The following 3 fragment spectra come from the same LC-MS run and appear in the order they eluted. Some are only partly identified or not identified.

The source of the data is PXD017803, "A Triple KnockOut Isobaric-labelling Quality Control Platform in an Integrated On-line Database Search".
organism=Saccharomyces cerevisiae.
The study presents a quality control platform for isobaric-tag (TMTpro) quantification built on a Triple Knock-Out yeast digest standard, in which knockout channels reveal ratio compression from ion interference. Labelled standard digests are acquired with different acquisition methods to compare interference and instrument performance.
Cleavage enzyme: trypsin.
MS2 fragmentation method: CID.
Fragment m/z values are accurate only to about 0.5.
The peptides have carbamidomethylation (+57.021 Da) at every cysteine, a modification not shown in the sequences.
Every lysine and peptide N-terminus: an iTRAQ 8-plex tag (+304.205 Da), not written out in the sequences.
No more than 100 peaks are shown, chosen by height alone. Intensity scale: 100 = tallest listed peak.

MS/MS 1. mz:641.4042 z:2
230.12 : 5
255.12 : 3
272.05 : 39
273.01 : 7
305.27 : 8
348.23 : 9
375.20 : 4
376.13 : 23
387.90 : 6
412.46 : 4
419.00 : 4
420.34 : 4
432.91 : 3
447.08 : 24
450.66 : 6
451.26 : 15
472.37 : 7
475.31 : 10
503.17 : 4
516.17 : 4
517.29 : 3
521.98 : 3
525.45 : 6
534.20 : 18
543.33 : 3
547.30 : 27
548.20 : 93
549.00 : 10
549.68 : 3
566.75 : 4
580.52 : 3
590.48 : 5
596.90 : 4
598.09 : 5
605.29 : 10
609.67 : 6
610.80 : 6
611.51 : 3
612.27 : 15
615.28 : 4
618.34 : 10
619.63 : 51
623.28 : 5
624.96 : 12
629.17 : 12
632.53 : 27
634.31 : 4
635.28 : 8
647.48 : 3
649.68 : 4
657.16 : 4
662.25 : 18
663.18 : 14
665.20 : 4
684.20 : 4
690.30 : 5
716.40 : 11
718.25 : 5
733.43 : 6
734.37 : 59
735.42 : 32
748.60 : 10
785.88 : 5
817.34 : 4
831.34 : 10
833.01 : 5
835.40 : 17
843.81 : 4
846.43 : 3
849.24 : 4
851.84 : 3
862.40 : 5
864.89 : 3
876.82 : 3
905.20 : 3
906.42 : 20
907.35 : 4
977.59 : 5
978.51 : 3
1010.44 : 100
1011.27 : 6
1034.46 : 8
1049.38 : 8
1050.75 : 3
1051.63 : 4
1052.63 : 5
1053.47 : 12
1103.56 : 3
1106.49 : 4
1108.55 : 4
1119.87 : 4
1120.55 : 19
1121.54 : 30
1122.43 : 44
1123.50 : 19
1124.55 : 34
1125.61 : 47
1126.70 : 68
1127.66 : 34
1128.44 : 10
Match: AASLSPK (good)
Calculated mass: 1280.7914 Da
Explained intensity: 31%
Cleavages seen: 6 of 6
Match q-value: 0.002
From protein: External NADH-ubiquinone oxidoreductase 1, mitochondrial (NDE1, P40215)
Organism: Saccharomyces cerevisiae
What each peak is:
ion	m/z
y2	548.20
b5	734.37
b5 M+1	735.42
precursor-H2O²⁺	632.53
b2	447.08
b1	376.13
y6	906.42
b3	534.20
y5	835.40
y1	451.26
b5-H2O	716.40
y3-NH3	618.34
y2 M+1	549.00
b6	831.34
a1	348.23
y3	635.28
y5-H2O	817.34
y6 M+1	907.35
b3-H2O	516.17

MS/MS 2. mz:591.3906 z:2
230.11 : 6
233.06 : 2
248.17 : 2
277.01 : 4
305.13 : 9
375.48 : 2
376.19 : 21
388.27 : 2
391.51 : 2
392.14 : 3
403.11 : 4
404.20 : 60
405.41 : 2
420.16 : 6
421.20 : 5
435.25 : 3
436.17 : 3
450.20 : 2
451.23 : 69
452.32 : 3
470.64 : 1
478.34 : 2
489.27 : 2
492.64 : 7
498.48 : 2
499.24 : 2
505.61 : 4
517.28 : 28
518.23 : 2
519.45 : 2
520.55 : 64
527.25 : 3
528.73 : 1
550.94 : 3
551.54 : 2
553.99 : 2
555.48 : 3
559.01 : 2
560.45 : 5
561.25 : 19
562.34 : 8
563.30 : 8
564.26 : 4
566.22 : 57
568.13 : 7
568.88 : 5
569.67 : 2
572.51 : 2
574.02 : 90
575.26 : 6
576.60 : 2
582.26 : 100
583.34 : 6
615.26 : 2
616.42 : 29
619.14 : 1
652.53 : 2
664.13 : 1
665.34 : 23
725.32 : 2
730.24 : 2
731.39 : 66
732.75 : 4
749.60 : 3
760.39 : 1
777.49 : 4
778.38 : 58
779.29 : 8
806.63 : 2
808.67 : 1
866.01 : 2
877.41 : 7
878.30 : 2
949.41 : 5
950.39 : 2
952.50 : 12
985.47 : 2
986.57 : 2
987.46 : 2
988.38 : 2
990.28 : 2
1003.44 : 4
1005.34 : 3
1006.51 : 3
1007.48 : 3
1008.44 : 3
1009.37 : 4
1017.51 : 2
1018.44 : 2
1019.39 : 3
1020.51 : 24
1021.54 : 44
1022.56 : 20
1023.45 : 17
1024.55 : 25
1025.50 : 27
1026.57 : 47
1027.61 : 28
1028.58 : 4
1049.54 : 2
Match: no confident match

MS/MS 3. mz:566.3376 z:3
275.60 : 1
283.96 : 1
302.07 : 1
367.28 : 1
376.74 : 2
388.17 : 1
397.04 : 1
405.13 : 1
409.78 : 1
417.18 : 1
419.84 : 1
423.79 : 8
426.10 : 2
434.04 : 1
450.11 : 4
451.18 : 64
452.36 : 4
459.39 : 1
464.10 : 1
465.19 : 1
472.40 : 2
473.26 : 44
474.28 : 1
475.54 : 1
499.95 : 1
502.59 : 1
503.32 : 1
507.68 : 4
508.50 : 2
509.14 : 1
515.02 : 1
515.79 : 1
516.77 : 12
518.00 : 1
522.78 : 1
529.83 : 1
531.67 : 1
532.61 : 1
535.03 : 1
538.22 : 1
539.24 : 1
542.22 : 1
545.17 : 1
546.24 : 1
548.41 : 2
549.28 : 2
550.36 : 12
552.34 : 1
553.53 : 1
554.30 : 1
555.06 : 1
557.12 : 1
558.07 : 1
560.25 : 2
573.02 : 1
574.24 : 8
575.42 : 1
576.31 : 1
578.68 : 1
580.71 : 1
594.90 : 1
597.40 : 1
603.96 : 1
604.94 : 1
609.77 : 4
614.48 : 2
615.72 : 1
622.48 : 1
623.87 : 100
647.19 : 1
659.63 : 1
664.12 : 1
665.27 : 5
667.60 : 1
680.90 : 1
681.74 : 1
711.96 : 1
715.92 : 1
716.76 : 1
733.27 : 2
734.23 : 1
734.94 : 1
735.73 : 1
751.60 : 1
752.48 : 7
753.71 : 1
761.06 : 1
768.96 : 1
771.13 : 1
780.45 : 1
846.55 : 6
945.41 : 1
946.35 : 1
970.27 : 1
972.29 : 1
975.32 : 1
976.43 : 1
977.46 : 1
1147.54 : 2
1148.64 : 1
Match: unassigned